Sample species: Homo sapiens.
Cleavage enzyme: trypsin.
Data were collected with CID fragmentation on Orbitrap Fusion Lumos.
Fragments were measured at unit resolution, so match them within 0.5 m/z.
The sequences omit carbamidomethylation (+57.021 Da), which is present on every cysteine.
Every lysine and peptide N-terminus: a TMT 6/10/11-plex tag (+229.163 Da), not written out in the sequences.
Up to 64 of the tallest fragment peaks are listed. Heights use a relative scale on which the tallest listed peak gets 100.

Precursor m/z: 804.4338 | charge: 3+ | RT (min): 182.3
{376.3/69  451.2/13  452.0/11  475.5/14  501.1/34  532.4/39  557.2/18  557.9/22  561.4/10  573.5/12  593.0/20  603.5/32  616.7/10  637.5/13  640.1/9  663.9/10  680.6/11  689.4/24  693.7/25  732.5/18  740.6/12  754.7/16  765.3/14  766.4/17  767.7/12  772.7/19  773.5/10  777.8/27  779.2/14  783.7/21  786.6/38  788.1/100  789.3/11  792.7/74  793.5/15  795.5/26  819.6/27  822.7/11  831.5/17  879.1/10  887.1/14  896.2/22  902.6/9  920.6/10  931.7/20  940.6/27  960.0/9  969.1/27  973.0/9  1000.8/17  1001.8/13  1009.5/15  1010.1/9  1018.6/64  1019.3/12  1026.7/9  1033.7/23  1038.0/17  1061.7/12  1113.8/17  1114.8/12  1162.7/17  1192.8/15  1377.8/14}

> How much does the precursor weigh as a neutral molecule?
2410.280 Da, the result of (m/z minus 1.00728) times 3.

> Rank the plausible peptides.
MLVFVDVENTNTSEAGVK
Confidence in the match: secure

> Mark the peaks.
788.1 [b12-18(2+) or y13-18(2+)] | 376.3 [y1] | 1018.6 [b17(2+)] | 532.4 [y3] | 603.5 [y4] | 940.6 [b15(2+)] | 969.1 [b16(2+)] | 819.6 [y6 or b5] | 689.4 [b10(2+)] | 1033.7 [b7] | 896.2 [b14-18(2+)] | 931.7 [b15-18(2+)] | 732.5 [y5] | 831.5 [b13-18(2+)] | 1162.7 [b8] | 1377.8 [b10] | 475.5 [y2] | 573.5 [b3] | 680.6 [b10-18(2+)] | 920.6 [y7] | 960.0 [b16-18(2+)] | 902.6 [y7-18]